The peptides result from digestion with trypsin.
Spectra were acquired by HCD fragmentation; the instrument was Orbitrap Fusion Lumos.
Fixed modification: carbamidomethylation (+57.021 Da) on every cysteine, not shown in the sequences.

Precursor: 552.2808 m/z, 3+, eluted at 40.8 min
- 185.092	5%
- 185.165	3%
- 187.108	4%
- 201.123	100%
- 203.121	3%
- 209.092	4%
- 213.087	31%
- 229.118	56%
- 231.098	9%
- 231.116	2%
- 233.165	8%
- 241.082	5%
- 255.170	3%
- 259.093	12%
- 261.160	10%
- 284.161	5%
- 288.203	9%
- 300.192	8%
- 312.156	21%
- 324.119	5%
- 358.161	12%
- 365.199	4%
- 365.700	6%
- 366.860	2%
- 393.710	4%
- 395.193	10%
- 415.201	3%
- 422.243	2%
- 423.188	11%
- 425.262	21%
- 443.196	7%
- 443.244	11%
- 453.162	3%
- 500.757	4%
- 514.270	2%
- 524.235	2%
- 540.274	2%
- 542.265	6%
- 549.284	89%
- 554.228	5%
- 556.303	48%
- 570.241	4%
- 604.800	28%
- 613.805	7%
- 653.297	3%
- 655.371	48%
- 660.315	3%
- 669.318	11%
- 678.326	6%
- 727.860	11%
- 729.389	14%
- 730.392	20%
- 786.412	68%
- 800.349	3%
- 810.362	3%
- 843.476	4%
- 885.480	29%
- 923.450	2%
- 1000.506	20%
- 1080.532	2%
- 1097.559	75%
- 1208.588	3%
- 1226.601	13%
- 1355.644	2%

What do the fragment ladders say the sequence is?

A neutral mass of 1653.821 Da follows from the precursor at m/z 552.2808 with charge 3+.

y ladder from the C-terminus, baseline water + proton = 19.018:
y2 288.203: +269.185 = tentatively L/I + R, order unknown
y3 425.262: +137.059 = H
y4 556.303: +131.041 = M
y5 655.371: +99.068 = V
y6 786.412: +131.041 = M
y7 885.480: +99.068 = V
y8 1000.506: +115.026 = D
y9 1097.559: +97.053 = P
y10 1226.601: +129.042 = E
y11 1355.644: +129.043 = E
Final y -> MH+: 299.18 = residues not identified by this step

b ions in order from the N-terminus, measured from a proton (1.007):
b2 201.123: +200.116 = tentatively L/I + S, or T + V, order unknown
b3 300.192: +99.069 = V

Result: <gap 200.116>VEEPDVMVMH<gap 269.185>, incomplete where a mass is shown.

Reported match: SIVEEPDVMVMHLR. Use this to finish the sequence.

200.116: SI, 200.116 by calculation
269.185: LR, 269.185 by calculation
Peptide mass: 1653.822 Da (calculated).

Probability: 0.99
Assignments: int PD-CO (185.092), b(2)+ (201.123), int VM-CO (203.121), int PD (213.087), int VE (229.118), int EE-CO (231.098), int VM (231.116), int EE-H2O (241.082), int EE (259.093), y(2)+ (288.203), b(3)+ (300.192), int PDV (312.156), int VEE (358.161), y(6)++ (393.710), y(3)+ (425.262), int PDVM (443.196), y(7)++ (443.244), y(8)++ (500.757), int PDVMV (542.265), y(9)++ (549.284), y(4)+ (556.303), y(10)-H2O++ (604.800), y(10)++ (613.805), y(5)+ (655.371), y(11)-H2O++ (669.318), y(11)++ (678.326), y(12)++ (727.860), y(6)+ (786.412), y(7)+ (885.480), y(8)+ (1000.506), y(9)-NH3+ (1080.532), y(9)+ (1097.559), y(10)-H2O+ (1208.588), y(10)+ (1226.601), y(11)+ (1355.644)